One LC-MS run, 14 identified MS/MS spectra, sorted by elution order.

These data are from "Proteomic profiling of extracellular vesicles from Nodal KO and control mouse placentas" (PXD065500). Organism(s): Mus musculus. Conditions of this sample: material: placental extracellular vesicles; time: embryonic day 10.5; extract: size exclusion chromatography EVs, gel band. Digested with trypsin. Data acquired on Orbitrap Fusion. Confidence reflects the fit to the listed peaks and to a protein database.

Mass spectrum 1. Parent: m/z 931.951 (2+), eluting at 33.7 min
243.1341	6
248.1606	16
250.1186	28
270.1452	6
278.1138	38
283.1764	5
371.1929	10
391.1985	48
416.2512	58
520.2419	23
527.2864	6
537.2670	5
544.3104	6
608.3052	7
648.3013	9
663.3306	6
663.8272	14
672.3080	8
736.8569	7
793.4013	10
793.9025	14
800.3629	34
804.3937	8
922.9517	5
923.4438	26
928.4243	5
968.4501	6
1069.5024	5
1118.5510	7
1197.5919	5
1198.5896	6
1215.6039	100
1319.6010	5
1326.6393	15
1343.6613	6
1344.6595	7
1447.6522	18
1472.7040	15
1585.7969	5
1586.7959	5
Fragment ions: [(248.16, "y2 +TK"), (416.25, "y4 +PA"), (544.31, "y5 +Q"), (804.39, "y7 +C[+58.0055]V"), (1118.55, "y10 +GKE"), (1215.60, "y11 +P"), (608.31, "y11++"), (1343.66, "y12 +Q"), (1472.70, "y13 +E"), (736.86, "y13++"), (1585.80, "y14 +L"), (793.40, "y14++"), (278.11, "b2 +NY"), (391.20, "b3 +L"), (520.24, "b4 +E"), (648.30, "b5 +Q"), (1319.60, "b11"), (1447.65, "b12 +Q"), (527.29, "y5-NH3"), (1197.59, "y11-H2O"), (1198.59, "y11-NH3"), (1326.64, "y12-NH3"), (663.33, "y12-H2O++"), (663.83, "y12-NH3++"), (250.12, "a2"), (922.95, "parent-H2O++"), (923.44, "parent-NH3++"), (243.13, "int(LE)"), (270.15, "int(PAT)"), (283.18, "int(PGK)"), (371.19, "int(LEQ)"), (672.31, "int(PGKEC[+58.0055]V)"), (793.90, "y14++ isotope"), (1344.66, "y12 isotope"), (1586.80, "y14 isotope")]
Top candidate: NYLEQPGKEC[+58.0055]VQPATK (90%)
Source protein: Sarcoplasmic/endoplasmic reticulum calcium ATPase 2 (Atp2a2, O55143)

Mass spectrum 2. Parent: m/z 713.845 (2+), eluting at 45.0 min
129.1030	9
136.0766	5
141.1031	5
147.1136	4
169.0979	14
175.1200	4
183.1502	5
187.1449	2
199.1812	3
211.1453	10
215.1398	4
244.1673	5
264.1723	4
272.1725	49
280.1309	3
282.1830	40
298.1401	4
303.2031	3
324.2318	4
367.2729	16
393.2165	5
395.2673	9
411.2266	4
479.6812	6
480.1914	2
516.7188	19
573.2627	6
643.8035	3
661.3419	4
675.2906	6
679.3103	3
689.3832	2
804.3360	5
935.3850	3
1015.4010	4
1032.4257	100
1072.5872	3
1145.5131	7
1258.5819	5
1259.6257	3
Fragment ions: [(175.12, "y1 +R"), (675.29, "y5"), (804.34, "y6 +E"), (935.39, "y7 +M"), (1032.43, "y8 +P"), (516.72, "y8++"), (1145.51, "y9 +I"), (573.26, "y9++"), (169.10, "b2 +AP"), (282.18, "b3 +L"), (395.27, "b4 +I"), (1015.40, "y8-NH3"), (264.17, "b3-H2O"), (141.10, "a2"), (367.27, "a4"), (183.15, "int(PL-CO)"), (211.15, "int(PL)"), (324.23, "int(PLI)")]
Top candidate: APLIPMEHC[+58.0055]TTR (90%)
Source protein: SPARC (Sparc, P07214)

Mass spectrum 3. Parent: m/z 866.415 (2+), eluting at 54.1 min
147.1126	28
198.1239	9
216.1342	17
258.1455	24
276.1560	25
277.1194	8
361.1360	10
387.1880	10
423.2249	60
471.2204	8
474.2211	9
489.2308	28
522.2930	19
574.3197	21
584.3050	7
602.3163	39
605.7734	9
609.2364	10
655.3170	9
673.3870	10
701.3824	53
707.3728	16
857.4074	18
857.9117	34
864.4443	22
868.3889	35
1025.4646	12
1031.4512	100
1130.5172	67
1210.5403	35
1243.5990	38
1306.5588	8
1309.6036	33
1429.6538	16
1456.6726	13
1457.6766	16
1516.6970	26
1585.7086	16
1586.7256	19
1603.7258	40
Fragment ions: [(147.11, "y1 +K"), (276.16, "y2 +E"), (423.22, "y3 +F"), (522.29, "y4 +V"), (707.37, "y6 +GQ"), (868.39, "y7 +C[+58.0055]"), (1031.45, "y8 +Y"), (1130.52, "y9 +V"), (1243.60, "y10 +I"), (1429.65, "y12 +GE"), (1516.70, "y13 +S"), (1603.73, "y14 +S"), (216.13, "b2 +KS"), (489.23, "b5 +SGE"), (602.32, "b6 +I"), (701.38, "b7 +V"), (864.44, "b8 +Y"), (1025.46, "b9 +C[+58.0055]"), (1210.54, "b11 +GQ"), (605.77, "b11++"), (1309.60, "b12 +V"), (655.32, "b12++"), (1456.67, "b13 +F"), (1585.71, "b14 +E"), (258.15, "y2-H2O"), (1586.73, "y14-NH3"), (198.12, "b2-H2O"), (471.22, "b5-H2O"), (584.31, "b6-H2O"), (574.32, "a6"), (673.39, "a7"), (857.41, "parent-H2O++"), (857.91, "parent-NH3++"), (277.12, "int(FE)"), (361.14, "int(SSGE)"), (387.19, "int(SGEI)"), (1457.68, "b13 isotope")]
Top candidate: KSSGEIVYC[+58.0055]GQVFEK (90%)
Source protein: Large ribosomal subunit protein eL20 (Rpl18a, P62717)

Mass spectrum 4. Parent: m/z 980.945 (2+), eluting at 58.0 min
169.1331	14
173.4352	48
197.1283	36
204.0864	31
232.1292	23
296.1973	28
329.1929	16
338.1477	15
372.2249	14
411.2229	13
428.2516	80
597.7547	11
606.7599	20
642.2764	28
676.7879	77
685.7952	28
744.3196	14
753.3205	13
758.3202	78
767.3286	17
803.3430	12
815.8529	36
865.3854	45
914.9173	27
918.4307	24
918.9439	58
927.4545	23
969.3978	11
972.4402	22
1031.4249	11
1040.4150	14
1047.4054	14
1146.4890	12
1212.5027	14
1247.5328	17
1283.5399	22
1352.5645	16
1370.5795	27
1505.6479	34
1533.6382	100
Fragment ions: [(232.13, "y2 +VN"), (428.25, "y4 +PV"), (969.40, "b8"), (1040.42, "b9 +A"), (1212.50, "b11 +TA"), (606.76, "b11++"), (1283.54, "b12 +A"), (642.28, "b12++"), (1370.58, "b13 +S"), (685.80, "b13++"), (1533.64, "b14 +Y"), (767.33, "b14++"), (815.85, "b15++ +P"), (865.39, "b16++ +V"), (914.92, "b17++ +V"), (411.22, "y4-NH3"), (597.75, "b11-H2O++"), (1352.56, "b13-H2O"), (676.79, "b13-H2O++"), (758.32, "b14-H2O++"), (1505.65, "a14"), (972.44, "parent-NH3++"), (169.13, "int(PV-CO)"), (197.13, "int(PV)"), (296.20, "int(PVV)")]
Top candidate: DRDNHC[+58.0055]GLATAASYPVVN (90%)
Source protein: Procathepsin L (Ctsl, P06797)

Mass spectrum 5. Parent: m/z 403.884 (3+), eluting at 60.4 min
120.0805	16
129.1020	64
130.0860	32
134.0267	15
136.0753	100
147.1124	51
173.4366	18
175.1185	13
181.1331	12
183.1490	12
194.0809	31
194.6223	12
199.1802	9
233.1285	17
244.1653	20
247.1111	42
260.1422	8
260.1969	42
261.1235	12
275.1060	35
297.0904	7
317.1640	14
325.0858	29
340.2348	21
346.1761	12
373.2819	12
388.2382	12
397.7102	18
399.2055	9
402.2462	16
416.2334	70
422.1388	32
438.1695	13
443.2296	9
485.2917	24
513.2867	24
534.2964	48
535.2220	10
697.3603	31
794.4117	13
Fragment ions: [(147.11, "y1 +K"), (260.20, "y2 +I"), (373.28, "y3 +I"), (534.30, "y4 +C[+58.0055]"), (697.36, "y5 +Y"), (794.41, "y6 +P"), (397.71, "y6++"), (260.14, "b2 +KM"), (317.16, "b3 +G"), (416.23, "b4 +V"), (513.29, "b5 +P"), (129.10, "y1-H2O"), (130.09, "y1-NH3"), (399.21, "b4-NH3"), (388.24, "a4"), (485.29, "a5"), (233.13, "int(PY-CO)"), (247.11, "int(C[+58.0055]I-CO)"), (261.12, "int(PY)"), (275.11, "int(C[+58.0055]I)"), (297.09, "int(YC[+58.0055]-CO)"), (325.09, "int(YC[+58.0055])"), (422.14, "int(PYC[+58.0055])"), (438.17, "int(YC[+58.0055]I)"), (535.22, "int(PYC[+58.0055]I)"), (136.08, "imm(Y)")]
Top candidate: KMGVPYC[+58.0055]IIK (90%)

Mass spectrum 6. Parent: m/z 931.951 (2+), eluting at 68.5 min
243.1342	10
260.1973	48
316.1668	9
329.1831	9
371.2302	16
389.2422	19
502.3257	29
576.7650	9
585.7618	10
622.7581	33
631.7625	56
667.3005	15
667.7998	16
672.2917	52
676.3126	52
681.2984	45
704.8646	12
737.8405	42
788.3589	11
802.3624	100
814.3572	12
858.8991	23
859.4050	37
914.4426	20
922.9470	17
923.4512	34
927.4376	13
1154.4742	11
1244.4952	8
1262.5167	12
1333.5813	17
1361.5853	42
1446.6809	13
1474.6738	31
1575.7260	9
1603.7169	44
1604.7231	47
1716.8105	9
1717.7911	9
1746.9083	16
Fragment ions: [(260.20, "y2 +LK"), (389.24, "y3 +E"), (502.33, "y4 +L"), (814.36, "b6"), (927.44, "b7 +L"), (1262.52, "b10 +SC[+58.0055]S"), (631.76, "b10++"), (1361.59, "b11 +V"), (681.30, "b11++"), (1474.67, "b12 +L"), (737.84, "b12++"), (1603.72, "b13 +E"), (802.36, "b13++"), (1716.81, "b14 +L"), (858.90, "b14++"), (371.23, "y3-H2O"), (667.30, "b5-H2O"), (622.76, "b10-H2O++"), (672.29, "b11-H2O++"), (1333.58, "a11"), (1446.68, "a12"), (1575.73, "a13"), (922.95, "parent-H2O++"), (923.45, "parent-NH3++"), (243.13, "int(EL)"), (859.41, "b14++ isotope"), (1604.72, "b13 isotope"), (1717.79, "b14 isotope")]
Top candidate: HFRDEELSC[+58.0055]SVLELK (90%)

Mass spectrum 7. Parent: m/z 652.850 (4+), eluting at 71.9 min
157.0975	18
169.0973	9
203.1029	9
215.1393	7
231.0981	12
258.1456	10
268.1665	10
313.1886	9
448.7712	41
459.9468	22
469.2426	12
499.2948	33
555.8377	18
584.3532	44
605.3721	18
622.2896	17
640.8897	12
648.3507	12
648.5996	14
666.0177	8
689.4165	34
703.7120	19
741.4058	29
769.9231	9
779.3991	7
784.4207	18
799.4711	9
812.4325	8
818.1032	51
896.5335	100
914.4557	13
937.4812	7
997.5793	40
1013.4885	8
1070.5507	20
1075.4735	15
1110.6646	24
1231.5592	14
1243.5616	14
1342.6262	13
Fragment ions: [(584.35, "y5"), (896.53, "y8 +PSK"), (448.77, "y8++"), (997.58, "y9 +T"), (499.29, "y9++"), (1110.66, "y10 +I"), (555.84, "y10++"), (605.37, "y11++ +V"), (640.89, "y12++ +A"), (689.42, "y13++ +P"), (459.95, "y13+++"), (769.92, "y14++ +C[+58.0055]"), (666.02, "y18+++"), (703.71, "y19+++ +L"), (741.41, "y20+++ +I"), (784.42, "y21+++ +E"), (818.10, "y22+++ +T"), (157.10, "b2 +GV"), (258.15, "b3 +T"), (1070.55, "b10"), (1231.56, "b11 +C[+58.0055]"), (648.35, "parent-H2O++++"), (648.60, "parent-NH3++++"), (169.10, "int(PA)"), (203.10, "int(TE-CO)"), (215.14, "int(IT)"), (231.10, "int(TE)"), (268.17, "int(PAV)"), (313.19, "int(PSK)")]
Top candidate: GVTEILRDGEC[+58.0055]PAVITPSKPLAQR (90%)
Source protein: Choline transporter-like protein 2 (Slc44a2, Q8BY89)

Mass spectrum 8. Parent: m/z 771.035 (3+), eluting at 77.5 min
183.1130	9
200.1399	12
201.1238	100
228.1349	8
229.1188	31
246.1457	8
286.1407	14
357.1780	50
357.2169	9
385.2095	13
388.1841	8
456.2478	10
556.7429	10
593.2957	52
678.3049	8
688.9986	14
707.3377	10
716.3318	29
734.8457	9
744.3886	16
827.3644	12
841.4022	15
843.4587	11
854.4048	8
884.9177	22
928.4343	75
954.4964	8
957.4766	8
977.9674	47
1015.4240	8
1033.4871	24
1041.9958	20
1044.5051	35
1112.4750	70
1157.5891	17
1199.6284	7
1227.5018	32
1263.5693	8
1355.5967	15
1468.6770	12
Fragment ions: [(593.30, "y5"), (707.34, "y6 +N"), (854.40, "y7 +F"), (1015.42, "y8 +C[+58.0055]"), (1112.48, "y9 +P"), (556.74, "y9++"), (1227.50, "y10 +D"), (1355.60, "y11 +K"), (678.30, "y11++"), (1468.68, "y12 +L"), (734.85, "y12++"), (841.40, "y15++ +GGV"), (884.92, "y16++ +S"), (928.43, "y17++ +S"), (977.97, "y18++ +V"), (1042.00, "y19++ +Q"), (229.12, "b2 +DI"), (357.18, "b3 +Q"), (456.25, "b4 +V"), (1199.63, "b12"), (1033.49, "y19-NH3++"), (201.12, "a2"), (200.14, "int(QV-CO)"), (228.13, "int(QV)"), (357.22, "int(LKD)")]
Top candidate: DIQVSSGGVLKDPC[+58.0055]FNPGYEK (90%)
Source protein: Ectonucleoside triphosphate diphosphohydrolase 1 (Entpd1, P55772)

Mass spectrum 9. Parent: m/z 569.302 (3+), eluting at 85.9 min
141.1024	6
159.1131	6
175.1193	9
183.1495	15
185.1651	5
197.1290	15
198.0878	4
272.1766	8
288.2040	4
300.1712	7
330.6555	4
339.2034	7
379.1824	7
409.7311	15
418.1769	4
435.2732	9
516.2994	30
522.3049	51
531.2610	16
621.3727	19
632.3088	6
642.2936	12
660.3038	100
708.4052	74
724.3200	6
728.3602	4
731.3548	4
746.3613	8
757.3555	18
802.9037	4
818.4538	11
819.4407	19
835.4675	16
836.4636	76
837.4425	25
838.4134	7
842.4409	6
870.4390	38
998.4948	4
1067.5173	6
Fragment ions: [(175.12, "y1 +R"), (288.20, "y2 +L"), (435.27, "y3 +F"), (522.30, "y4 +S"), (621.37, "y5 +V"), (708.41, "y6 +S"), (836.46, "y7 +Q"), (418.18, "b4"), (531.26, "b5 +L"), (660.30, "b6 +E"), (330.66, "b6++"), (757.36, "b7 +P"), (379.18, "b7++"), (870.44, "b8 +I"), (998.49, "b9 +Q"), (818.45, "y7-H2O"), (819.44, "y7-NH3"), (409.73, "y7-H2O++"), (642.29, "b6-H2O"), (1067.52, "b10-H2O"), (632.31, "a6"), (842.44, "a8"), (339.20, "int(PIQ)")]
Top candidate: KGC[+58.0055]ALEPIQSVSFLR (90%)
Source protein: Laminin subunit alpha-1 (Lama1, P19137)

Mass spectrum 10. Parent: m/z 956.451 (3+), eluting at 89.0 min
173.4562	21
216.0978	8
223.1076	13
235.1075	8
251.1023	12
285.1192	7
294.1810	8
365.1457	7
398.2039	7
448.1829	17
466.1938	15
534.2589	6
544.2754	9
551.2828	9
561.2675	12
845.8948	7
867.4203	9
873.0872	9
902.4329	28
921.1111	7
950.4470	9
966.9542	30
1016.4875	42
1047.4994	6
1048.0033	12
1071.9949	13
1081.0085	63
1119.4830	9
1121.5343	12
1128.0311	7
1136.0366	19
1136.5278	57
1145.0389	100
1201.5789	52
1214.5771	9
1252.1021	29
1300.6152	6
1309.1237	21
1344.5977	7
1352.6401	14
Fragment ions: [(294.18, "y2 +FK"), (544.28, "y4 +SY"), (1119.48, "y8"), (845.89, "y13++"), (902.43, "y14++ +L"), (966.95, "y15++ +E"), (1016.49, "y16++ +V"), (1081.01, "y17++ +E"), (1145.04, "y18++ +Q"), (1201.58, "y19++ +L"), (1252.10, "y20++ +T"), (1309.12, "y21++ +N"), (873.09, "y21+++"), (1352.64, "y22++ +S"), (251.10, "b2 +YS"), (365.15, "b3 +N"), (466.19, "b4 +T"), (1344.60, "y10-H2O"), (1071.99, "y17-H2O++"), (1136.04, "y18-H2O++"), (1136.53, "y18-NH3++"), (1300.62, "y21-NH3++"), (448.18, "b4-H2O"), (561.27, "b5-H2O"), (223.11, "a2"), (950.45, "parent-H2O+++"), (216.10, "int(NT)")]
Top candidate: YSNTLQEVELTVQKDREC[+58.0055]ESYFK (90%)
Source protein: Granzyme B(G,H) (Gzmb, P04187)

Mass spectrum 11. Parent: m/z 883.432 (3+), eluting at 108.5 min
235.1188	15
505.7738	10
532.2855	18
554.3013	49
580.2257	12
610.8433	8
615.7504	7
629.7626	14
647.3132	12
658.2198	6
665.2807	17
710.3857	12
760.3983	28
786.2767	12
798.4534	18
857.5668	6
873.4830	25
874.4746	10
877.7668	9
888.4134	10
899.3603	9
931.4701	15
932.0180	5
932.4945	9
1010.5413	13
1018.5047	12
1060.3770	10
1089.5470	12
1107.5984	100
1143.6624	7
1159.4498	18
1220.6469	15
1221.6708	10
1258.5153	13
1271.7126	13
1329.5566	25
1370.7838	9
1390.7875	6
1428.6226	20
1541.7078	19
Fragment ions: [(532.29, "y6"), (647.31, "y7 +D"), (760.40, "y8 +L"), (873.48, "y9 +I"), (1010.54, "y10 +H"), (505.77, "y10++"), (1107.60, "y11 +P"), (554.30, "y11++"), (610.84, "y12++ +L"), (1390.79, "y14 +AV"), (932.02, "y18++"), (658.22, "b5"), (786.28, "b6 +Q"), (899.36, "b7 +L"), (1060.38, "b8 +C[+58.0055]"), (1159.45, "b9 +V"), (580.23, "b9++"), (1258.52, "b10 +V"), (629.76, "b10++"), (1329.56, "b11 +A"), (665.28, "b11++"), (1428.62, "b12 +V"), (1541.71, "b13 +L"), (888.41, "b15++ +PH"), (877.77, "parent-NH3+++"), (235.12, "int(PH)"), (874.47, "y9 isotope")]
Top candidate: TC[+58.0055]EEHQLC[+58.0055]VVAVLPHILDTGAAGR (90%)
Source protein: Protein disulfide-isomerase A6 (Pdia6, Q922R8)

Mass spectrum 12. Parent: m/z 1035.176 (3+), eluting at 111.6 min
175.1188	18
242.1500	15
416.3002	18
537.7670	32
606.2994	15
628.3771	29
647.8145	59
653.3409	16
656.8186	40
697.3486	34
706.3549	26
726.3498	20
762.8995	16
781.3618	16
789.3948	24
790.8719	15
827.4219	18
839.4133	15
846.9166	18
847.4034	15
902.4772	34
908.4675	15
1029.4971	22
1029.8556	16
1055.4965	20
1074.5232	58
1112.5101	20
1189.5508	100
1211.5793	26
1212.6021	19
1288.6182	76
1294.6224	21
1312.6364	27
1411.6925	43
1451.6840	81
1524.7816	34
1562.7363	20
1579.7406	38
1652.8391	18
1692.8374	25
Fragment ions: [(175.12, "y1 +R"), (416.30, "y3 +KI"), (628.38, "y5 +PD"), (789.39, "y6 +C[+58.0055]"), (902.48, "y7 +L"), (1074.52, "y9 +GD"), (537.77, "y9++"), (1189.55, "y10 +D"), (1288.62, "y11 +V"), (1451.68, "y12 +Y"), (726.35, "y12++"), (1579.74, "y13 +Q"), (1692.84, "y14 +L"), (846.92, "y14++"), (653.34, "b6"), (839.41, "b7 +W"), (1055.50, "b9 +TD"), (1112.51, "b10 +G"), (1211.58, "b11 +V"), (606.30, "b11++"), (1312.64, "b12 +T"), (656.82, "b12++"), (1411.69, "b13 +V"), (706.35, "b13++"), (1524.78, "b14 +L"), (762.90, "b14++"), (1652.84, "b15 +Q"), (908.47, "b16++ +Y"), (1562.74, "y13-NH3"), (781.36, "y13-H2O++"), (1294.62, "b12-H2O"), (647.81, "b12-H2O++"), (697.35, "b13-H2O++"), (1029.50, "parent-NH3+++"), (242.15, "int(LQ)"), (1212.60, "b11 isotope")]
Top candidate: VRDGPQWTDGVTVLQYVDGDLC[+58.0055]PDKIR (90%)
Source protein: Cation-independent mannose-6-phosphate receptor (Igf2r, Q07113)

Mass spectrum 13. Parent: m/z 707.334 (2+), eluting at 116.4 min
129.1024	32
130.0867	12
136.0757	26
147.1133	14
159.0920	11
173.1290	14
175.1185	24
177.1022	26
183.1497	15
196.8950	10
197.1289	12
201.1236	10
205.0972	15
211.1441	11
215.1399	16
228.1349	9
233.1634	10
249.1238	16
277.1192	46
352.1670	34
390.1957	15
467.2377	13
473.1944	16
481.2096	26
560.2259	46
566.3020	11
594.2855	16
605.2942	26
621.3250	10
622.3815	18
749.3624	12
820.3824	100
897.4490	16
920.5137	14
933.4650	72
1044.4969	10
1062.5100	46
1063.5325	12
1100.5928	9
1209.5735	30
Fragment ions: [(175.12, "y1 +R"), (473.19, "y3 +HC[+58.0055]"), (560.23, "y4 +S"), (820.38, "y6 +LF"), (933.47, "y7 +L"), (467.24, "y7++"), (1062.51, "y8 +E"), (1209.57, "y9 +F"), (605.29, "y9++"), (205.10, "b2 +GF"), (352.17, "b3 +F"), (481.21, "b4 +E"), (594.29, "b5 +L"), (1044.50, "y8-H2O"), (177.10, "a2"), (566.30, "a5"), (249.12, "int(FE-CO)"), (277.12, "int(FE)")]
Top candidate: GFFELLFSHC[+58.0055]R (90%)
Source protein: UDP-glucuronosyltransferase 1A7 (Ugt1a7, Q6ZQM8)

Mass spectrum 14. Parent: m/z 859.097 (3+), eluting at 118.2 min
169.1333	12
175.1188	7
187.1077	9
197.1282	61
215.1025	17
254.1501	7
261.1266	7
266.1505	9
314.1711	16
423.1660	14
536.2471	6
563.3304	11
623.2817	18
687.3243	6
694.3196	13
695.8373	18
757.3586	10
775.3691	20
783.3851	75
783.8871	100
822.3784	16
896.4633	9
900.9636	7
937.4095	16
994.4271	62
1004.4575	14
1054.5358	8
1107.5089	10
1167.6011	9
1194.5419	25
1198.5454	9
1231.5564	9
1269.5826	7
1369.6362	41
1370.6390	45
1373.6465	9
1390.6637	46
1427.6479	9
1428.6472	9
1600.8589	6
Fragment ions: [(175.12, "y1 +R"), (423.17, "y3 +SC[+58.0055]"), (536.25, "y4 +I"), (623.28, "y5 +S"), (694.32, "y6 +A"), (822.38, "y7 +Q"), (937.41, "y8 +D"), (994.43, "y9 +G"), (1107.51, "y10 +L"), (1194.54, "y11 +S"), (1390.66, "y13 +PV"), (695.84, "y13++"), (900.96, "y17++"), (215.10, "b2 +DV"), (314.17, "b3 +V"), (775.37, "b7"), (1373.65, "y13-NH3"), (687.32, "y13-NH3++"), (757.36, "b7-H2O"), (1167.60, "b11-H2O"), (187.11, "a2"), (169.13, "int(PV-CO)"), (197.13, "int(PV)")]
Top candidate: DVVMTQTPLSLPVSLGDQASISC[+58.0055]R (90%)